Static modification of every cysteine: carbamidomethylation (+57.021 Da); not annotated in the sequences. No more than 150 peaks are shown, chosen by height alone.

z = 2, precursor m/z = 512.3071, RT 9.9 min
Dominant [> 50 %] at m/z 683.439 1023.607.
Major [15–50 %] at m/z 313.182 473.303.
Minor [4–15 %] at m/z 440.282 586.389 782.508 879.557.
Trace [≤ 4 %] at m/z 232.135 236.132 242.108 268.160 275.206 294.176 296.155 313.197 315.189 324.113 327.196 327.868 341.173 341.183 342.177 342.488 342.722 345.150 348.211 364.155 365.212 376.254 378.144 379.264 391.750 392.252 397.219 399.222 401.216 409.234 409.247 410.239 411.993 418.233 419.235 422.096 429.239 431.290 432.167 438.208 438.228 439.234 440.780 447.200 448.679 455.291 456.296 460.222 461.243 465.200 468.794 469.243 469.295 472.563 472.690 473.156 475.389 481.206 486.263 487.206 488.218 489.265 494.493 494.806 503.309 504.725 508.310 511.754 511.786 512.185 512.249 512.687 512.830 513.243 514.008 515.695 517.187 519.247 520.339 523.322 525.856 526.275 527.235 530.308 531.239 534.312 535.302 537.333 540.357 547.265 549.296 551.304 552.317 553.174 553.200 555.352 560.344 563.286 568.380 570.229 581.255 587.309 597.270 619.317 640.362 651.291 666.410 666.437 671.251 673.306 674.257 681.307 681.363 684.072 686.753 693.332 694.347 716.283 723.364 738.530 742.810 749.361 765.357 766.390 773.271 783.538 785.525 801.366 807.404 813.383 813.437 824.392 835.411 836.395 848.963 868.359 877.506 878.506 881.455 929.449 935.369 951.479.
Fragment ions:
- 275.206: y2 +KK
- 376.254: y3 +T
- 473.303: y4 +P
- 586.389: y5 +L
- 683.439: y6 +P
- 782.508: y7 +V
- 879.557: y8 +P
- 440.282: y8 2+
- 468.794: y9 2+ +G
- 242.108: b3 +SGP
- 341.183: b4 +V
- 438.228: b5 +P
- 877.506: b9
- 455.291: y4-H2O
- 568.380: y5-H2O
- 666.410: y6-NH3
- 313.182: a4
- 410.239: a5
- 503.309: precursor-H2O 2+
- 1023.607: precursor
- 294.176: PVP internal
- 537.333: PLPTK internal
- 440.780: y8 2+ isotope
- 469.295: y9 2+ isotope
- 878.506: b9 isotope
Match: SGPVPLPTKK
Assignment confidence: confident
PTMs: none
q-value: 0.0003
Observed mass: 1022.600 Da
Termini: one end was not made by the enzyme
Residues the ladder does not order: none

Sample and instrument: The proteins were cleaved with trypsin.